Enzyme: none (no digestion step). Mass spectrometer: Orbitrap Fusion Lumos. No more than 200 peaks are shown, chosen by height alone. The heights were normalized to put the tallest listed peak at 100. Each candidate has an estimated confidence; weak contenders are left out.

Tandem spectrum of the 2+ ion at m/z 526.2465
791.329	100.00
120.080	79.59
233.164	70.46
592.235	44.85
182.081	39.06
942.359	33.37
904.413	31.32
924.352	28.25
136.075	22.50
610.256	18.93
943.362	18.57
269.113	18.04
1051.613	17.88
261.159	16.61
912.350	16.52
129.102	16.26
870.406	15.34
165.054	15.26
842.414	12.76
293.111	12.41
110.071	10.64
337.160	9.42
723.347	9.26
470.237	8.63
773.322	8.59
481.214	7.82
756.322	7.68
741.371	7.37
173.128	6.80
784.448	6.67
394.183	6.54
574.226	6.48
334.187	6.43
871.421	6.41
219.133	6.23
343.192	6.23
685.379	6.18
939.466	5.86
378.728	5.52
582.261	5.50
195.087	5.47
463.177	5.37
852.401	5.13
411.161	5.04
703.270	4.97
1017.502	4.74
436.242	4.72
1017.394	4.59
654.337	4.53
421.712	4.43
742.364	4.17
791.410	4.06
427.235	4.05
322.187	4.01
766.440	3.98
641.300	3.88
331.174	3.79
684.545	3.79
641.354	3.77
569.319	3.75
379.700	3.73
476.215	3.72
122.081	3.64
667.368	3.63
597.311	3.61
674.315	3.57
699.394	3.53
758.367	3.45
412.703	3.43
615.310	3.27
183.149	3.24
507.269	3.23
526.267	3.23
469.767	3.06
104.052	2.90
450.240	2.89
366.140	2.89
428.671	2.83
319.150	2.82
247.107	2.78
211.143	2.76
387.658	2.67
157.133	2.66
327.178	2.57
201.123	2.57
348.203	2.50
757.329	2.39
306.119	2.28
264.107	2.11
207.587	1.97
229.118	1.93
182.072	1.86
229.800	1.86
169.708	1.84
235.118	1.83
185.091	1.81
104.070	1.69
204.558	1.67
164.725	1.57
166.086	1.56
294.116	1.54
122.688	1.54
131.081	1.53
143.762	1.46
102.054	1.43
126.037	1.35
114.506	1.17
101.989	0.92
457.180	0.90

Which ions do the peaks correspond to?
791.329 is y7, 120.080 is immonium F, 233.164 is a2, 592.235 is y5, 182.081 is y1, 904.413 is y8, 136.075 is immonium Y, 261.159 is b2, 870.406 is b8, 293.111 is y2-H2O, 110.071 is immonium H, 337.160 is int(AQH), 773.322 is y7-H2O, 741.371 is b7, 394.183 is int(AQHG), 574.226 is y5-H2O, 195.087 is int(HG), 852.401 is b8-H2O, 411.161 is int(HGSE), 703.270 is y6-NH3, 654.337 is b6, 569.319 is a5, 597.311 is b5, 387.658 is y7-NH3++, 294.116 is y2-H2O M+1, 102.054 is immonium E

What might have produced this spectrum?
  FLAQHGSEY, confident, 99%
Probable co-eluting peptide: LPHVHTVSY (2+), giving 211.143 is b2, 269.113 is y2, 348.203 is b3, 685.379 is b6, 784.448 is b7, 842.414 is y7, 939.466 is y8